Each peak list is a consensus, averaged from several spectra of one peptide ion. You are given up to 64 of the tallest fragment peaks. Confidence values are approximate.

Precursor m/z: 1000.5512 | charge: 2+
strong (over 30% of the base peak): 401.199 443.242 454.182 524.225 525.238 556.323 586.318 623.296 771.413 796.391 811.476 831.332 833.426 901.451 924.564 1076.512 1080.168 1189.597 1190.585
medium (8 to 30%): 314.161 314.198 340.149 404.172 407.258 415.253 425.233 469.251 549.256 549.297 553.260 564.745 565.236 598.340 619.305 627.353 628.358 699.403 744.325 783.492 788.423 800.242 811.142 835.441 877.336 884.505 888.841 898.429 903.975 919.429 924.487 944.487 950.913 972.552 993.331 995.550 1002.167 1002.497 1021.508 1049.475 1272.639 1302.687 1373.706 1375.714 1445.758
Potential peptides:
1) IISELAALLDQPIVDFDK	confident
Bond coverage: 10 of 17; Residues whose order the peaks leave open: I1-S3, D10-Q11, P12-I13, D15-K18
Fragment annotation:
- 314.161: int ELA
- 314.198: b3
- 401.199: int SELA
- 415.253: a4
- 425.233: b4-H2O
- 443.242: b4
- 524.225: y4
- 556.323: b5
- 623.296: y5
- 627.353: b6
- 783.492: a8
- 811.476: b8
- 833.426: y7
- 835.441: y15-NH3++
- 924.564: b9
- 1076.512: y9
- 1189.597: y10
- 1190.585: y10 isotope
- 1302.687: y11
- 1373.706: y12

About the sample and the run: Organism of origin: Zea mays. Fragmentation type: CID.